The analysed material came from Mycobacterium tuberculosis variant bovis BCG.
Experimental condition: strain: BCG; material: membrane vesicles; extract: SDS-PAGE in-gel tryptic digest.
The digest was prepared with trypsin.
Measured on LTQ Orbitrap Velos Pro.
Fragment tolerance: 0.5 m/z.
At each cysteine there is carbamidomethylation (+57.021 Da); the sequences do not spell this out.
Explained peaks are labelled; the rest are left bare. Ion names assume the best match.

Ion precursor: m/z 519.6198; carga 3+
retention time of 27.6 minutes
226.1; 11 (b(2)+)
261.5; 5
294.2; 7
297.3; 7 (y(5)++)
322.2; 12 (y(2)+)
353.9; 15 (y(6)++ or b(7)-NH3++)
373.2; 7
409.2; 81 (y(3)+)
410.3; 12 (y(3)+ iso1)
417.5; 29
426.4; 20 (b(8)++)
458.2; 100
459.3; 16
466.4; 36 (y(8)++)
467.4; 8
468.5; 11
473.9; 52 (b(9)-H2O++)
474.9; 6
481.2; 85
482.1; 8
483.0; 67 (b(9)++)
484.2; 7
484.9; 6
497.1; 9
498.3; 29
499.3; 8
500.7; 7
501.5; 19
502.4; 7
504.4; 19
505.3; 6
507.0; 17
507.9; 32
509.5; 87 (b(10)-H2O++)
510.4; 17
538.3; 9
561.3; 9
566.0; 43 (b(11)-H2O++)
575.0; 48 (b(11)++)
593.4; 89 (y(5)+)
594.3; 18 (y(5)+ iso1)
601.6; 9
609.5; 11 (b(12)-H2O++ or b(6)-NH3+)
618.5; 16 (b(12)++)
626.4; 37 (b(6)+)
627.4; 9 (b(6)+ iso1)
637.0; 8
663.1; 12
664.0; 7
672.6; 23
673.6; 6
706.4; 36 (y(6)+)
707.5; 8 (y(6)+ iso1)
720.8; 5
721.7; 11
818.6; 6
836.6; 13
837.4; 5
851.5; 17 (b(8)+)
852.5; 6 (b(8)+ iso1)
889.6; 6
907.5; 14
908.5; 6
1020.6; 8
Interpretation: KPELGTPQLALSM(ox)R
Certainty: 99%
Calculated mass: 1555.8392 Da; Mass error: -1.1 ppm; Matched intensity: 54%; Bond coverage: 6 of 13; Organism: Mycobacterium tuberculosis; Stretches of unproven order: K1-P2, E3-T6, P7-Q8, A10-L11, M13-R14